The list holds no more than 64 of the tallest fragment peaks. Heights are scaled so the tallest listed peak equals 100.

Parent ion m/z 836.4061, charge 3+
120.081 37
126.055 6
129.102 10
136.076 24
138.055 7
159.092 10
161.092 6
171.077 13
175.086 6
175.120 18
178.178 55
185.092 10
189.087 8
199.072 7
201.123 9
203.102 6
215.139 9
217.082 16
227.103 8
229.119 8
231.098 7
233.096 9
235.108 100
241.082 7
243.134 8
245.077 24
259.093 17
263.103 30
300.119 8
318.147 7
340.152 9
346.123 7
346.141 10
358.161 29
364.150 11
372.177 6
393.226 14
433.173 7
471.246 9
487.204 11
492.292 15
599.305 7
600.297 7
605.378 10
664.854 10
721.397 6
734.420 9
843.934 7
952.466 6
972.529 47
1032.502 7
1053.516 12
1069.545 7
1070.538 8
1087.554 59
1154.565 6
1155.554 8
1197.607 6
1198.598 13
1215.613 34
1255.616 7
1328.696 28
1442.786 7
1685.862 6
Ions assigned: a2 = 235.108; y9 = 1087.554; y8 = 972.529; Imm-F = 120.081; y10 = 1215.613; b2 = 263.103; int. Q[Deamidated]ID = 358.161; y11 = 1328.696; int. DE = 245.077; y1 = 175.120; int. EQ[Deamidated] = 259.093; int. SE = 217.082; y4 = 492.292; y3 = 393.226; y10-NH3 = 1198.598; int. TS-H2O = 171.077; int. EQ[Deamidated]ID = 487.204; b3 = 364.150; b3-H2O = 346.141; y5 = 605.378; y11++ = 664.854; y6 = 734.420; int. IDEI = 471.246; int. Q[Deamidated]I-CO = 215.139; int. ID-CO = 201.123; int. TS = 189.087; int. ID = 229.119; int. Q[Deamidated]I = 243.134; y9-NH3 = 1070.538; int. SEQ[Deamidated] = 346.123; y9-H2O = 1069.545; y10-H2O++ = 599.305; b4-H2O = 433.173; int. TE = 231.098; int. EQ[Deamidated]-H2O = 241.082; int. SE-H2O = 199.072; y10-H2O = 1197.607; y14 = 1685.862; int. TS-CO = 161.092; int. TE-CO = 203.102; y12++ = 721.397; int. EQ[Deamidated]I = 372.177
First choice: DFTSEQ[Deamidated]IDEILQN[Deamidated]HTEIVFAR
Confidence: 75%
Not ruled out: DFTSEQIDEILQN[Deamidated]HTEIVFAR at M+1 (prob. 15%)
Precursor neutral mass: 2506.196 Da

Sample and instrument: Recorded for this sample: organism: Mus musculus; material: brain; treatment: sialidase. The digest was prepared with trypsin. Spectra were acquired by HCD fragmentation; the instrument was Orbitrap Fusion Lumos.